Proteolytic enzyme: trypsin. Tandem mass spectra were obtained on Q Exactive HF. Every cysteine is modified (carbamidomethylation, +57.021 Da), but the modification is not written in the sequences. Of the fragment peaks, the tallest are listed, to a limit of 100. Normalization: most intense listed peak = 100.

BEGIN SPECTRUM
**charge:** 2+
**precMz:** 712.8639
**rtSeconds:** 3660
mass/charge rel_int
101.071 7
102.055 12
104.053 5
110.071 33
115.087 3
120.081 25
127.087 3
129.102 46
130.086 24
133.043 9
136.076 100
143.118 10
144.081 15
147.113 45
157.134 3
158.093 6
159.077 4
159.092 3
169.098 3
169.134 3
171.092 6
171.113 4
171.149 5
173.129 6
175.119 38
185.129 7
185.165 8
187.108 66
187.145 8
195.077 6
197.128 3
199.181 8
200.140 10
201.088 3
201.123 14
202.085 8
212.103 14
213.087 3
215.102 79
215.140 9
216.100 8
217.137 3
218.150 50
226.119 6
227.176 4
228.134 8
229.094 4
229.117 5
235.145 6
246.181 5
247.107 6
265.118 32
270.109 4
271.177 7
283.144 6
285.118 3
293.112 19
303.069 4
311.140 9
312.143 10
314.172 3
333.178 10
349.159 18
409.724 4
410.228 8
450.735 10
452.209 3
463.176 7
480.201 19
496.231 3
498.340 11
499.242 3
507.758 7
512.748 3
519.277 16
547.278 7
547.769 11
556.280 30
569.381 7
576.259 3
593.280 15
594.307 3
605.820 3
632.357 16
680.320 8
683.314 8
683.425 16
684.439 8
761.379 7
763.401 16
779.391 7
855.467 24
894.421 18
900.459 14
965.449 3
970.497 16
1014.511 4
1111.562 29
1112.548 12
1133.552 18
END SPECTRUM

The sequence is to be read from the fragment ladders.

For the precursor at m/z 712.8639 in charge state 2+, the neutral mass is 1423.713 Da.

Here is the y series, read from the C-terminus and starting from water plus a proton (19.018):
y1 147.113: +128.095 = K
y2 218.150: +71.037 = A
y3 333.178: +115.028 = D
y? 519.277: +186.099 = tentatively W, or S + V, order unknown
y? 632.357: +113.080 = L/I
y? 763.401: +131.044 = M
y? 900.459: +137.058 = H
y? 1014.511: +114.052 = N
y? 1111.562: +97.051 = P
Whole peptide (MH+) minus the last y ion: 313.16 = unidentified residues

The b ladder begins at 1.007 (a proton) and is read from the N-terminus:
b2 215.102: +214.095 = tentatively D + V, order unknown
b3 314.172: +99.070 = V

Together the steps give {214.095}VPNHML{186.099}DAK, with each open stretch written as its mass. Mass does not tell L from I, so L stands for either.

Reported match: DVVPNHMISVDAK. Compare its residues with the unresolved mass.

214.095 = DV (calculated 214.095)
186.099 = SV (calculated 186.100)
Calculated mass 1423.713 Da; observed 1423.713 Da.

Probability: 0.99
Assignments: b2 (215.10) | a2 (187.11) | y2 (218.15) | y1-H2O (129.10) | y1 (147.11) | immonium H (110.07) | y10^2+ (556.28) | y10 (1111.56) | y1-NH3 (130.09) | PNHM internal (480.20) | PNH internal (349.16) | y7 (763.40) | y5 (519.28) | y6 (632.36) | y2-NH3 (201.12) | y8 (900.46) | y10-NH3^2+ (547.77) | y3 (333.18) | y8^2+ (450.74) | y2-H2O (200.14) | PNHMIS internal (680.32) | y9^2+ (507.76) | y10-H2O^2+ (547.28) | immonium M (104.05) | y9 (1014.51) | b3 (314.17) | y9-NH3^2+ (499.24) | NHMI internal (496.23) | y11^2+ (605.82)